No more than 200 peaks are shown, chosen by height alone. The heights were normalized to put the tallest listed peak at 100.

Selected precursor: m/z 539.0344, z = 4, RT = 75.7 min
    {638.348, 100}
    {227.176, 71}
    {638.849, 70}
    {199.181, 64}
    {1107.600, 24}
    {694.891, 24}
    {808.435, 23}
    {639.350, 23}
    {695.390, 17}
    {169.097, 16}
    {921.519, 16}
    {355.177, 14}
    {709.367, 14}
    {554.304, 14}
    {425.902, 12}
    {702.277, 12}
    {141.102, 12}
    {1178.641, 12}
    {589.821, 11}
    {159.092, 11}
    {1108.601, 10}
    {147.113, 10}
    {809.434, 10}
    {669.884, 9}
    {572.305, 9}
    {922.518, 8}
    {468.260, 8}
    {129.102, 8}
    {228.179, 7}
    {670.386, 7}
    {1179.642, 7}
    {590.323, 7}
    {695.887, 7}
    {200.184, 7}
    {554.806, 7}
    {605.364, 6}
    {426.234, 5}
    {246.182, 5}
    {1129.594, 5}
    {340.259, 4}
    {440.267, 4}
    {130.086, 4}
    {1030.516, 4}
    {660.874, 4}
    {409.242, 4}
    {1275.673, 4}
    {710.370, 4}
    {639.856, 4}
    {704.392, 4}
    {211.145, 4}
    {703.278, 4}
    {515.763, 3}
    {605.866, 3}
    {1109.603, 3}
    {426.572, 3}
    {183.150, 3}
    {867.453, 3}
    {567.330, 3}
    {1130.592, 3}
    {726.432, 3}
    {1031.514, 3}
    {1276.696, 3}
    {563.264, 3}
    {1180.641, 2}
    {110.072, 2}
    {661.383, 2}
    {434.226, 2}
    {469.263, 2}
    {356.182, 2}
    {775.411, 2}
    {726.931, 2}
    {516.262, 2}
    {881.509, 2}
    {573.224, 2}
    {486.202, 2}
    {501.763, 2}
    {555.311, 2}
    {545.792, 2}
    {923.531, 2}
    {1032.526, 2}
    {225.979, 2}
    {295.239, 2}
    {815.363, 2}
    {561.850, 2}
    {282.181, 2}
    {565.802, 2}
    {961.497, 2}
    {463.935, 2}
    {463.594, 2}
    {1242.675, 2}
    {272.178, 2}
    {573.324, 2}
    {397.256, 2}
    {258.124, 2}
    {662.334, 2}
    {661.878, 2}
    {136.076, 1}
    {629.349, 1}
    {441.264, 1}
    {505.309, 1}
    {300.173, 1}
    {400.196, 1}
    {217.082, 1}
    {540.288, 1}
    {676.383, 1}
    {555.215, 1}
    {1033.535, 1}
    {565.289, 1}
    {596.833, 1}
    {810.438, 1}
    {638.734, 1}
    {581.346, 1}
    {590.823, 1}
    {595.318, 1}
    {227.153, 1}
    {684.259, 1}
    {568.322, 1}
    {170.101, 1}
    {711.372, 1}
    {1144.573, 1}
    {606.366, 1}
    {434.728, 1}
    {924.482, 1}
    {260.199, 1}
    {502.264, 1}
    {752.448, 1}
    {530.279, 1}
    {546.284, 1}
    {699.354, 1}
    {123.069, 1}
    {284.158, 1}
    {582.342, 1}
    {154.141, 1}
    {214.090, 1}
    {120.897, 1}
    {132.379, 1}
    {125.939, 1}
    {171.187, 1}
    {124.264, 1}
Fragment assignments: 147.113 = y1+ +K, 260.199 = y2+ +L, 397.256 = y3+ +H, 881.509 = y7+, 441.264 = y7++, 505.309 = y8++ +K, 561.850 = y9++ +L, 605.364 = y10++ +S, 669.884 = y11++ +E, 726.432 = y12++ +I, 702.277 = b6+, 815.363 = b7+ +I, 129.102 = y1-H2O+, 130.086 = y1-NH3+, 660.874 = y11-H2O++, 486.202 = b4-H2O+, 555.215 = b5-H2O+, 684.259 = b6-H2O+, 110.072 = immonium H, 605.866 = y10++ M+1, 606.366 = y10++ M+2, 670.386 = y11++ M+1, 703.278 = b6+ M+1, 726.931 = y12++ M+1
Candidate sequences:
  M(+15.99)NLES(-18.01)EIESLKEELIHLK, 15%
  M(+15.99)NLE(-18.01)SEIESLKEELIHLK, 15%
Positional isomers that this scan does not fully resolve.

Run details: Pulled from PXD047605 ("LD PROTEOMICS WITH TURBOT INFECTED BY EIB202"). Sample origin: Scophthalmus maximus. The sample: material: liver lipid droplets; time: 48 hours post-injection; treatment: PBS injection (control). Digestion enzyme: trypsin. Recorded with HCD fragmentation (instrument: Q Exactive HF).